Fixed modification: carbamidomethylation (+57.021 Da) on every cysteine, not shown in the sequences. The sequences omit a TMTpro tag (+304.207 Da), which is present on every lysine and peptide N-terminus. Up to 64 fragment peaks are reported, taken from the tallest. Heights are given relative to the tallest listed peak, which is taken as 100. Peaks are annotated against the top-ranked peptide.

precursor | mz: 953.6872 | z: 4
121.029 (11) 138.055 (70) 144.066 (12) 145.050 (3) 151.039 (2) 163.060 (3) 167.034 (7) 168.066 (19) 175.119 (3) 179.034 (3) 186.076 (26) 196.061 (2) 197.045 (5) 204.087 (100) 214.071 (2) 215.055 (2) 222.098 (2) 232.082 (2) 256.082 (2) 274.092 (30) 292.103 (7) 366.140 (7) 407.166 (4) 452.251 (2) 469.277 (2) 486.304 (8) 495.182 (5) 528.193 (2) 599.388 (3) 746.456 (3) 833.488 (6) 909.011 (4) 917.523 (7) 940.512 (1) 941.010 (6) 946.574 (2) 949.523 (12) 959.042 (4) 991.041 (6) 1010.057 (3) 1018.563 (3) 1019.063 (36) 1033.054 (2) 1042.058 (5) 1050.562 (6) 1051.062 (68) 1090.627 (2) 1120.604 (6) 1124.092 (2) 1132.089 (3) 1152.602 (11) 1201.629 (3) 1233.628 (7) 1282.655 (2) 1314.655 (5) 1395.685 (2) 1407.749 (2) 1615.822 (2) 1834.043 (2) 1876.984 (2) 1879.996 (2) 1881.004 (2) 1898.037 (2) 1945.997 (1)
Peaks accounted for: 138.06 is HexNAc fragment; 144.07 is HexNAc fragment; 168.07 is HexNAc-2H2O; 175.12 is y1; 186.08 is HexNAc-H2O; 204.09 is HexNAc; 274.09 is NeuAc-H2O; 292.10 is NeuAc; 366.14 is HexHexNAc; 452.25 is b1; 469.28 is y4-NH3; 486.30 is y4; 528.19 is Hex2HexNAc; 599.39 is y5; 746.46 is y6; 833.49 is y7; 946.57 is y8; 949.52 is Y0^2; 1051.06 is Y1^2; 1090.63 is y10; 1233.63 is Y3^2; 1314.66 is Y4^2; 1395.69 is Y5^2; 1898.04 is Y0
Rank 1: M(+15.99)IENGSLSFLPTLR plus an N-glycan near 1914 Da; its composition is open
ID confidence: highly likely
Precursor neutral mass: 3810.720 Da

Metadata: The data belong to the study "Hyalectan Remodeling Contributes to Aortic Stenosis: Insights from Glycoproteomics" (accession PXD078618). Species: Homo sapiens. Conditions of this sample: material: aortic valve leaflet; extract: guanidine HCl extract, glycopeptide enriched (HILIC-Z); multiplexed groups: control valve, noncalcified and calcified regions of diseased valve, pooled reference. Enzyme used for proteolysis: trypsin. MS2 spectra: HCD, acquired on Orbitrap Ascend.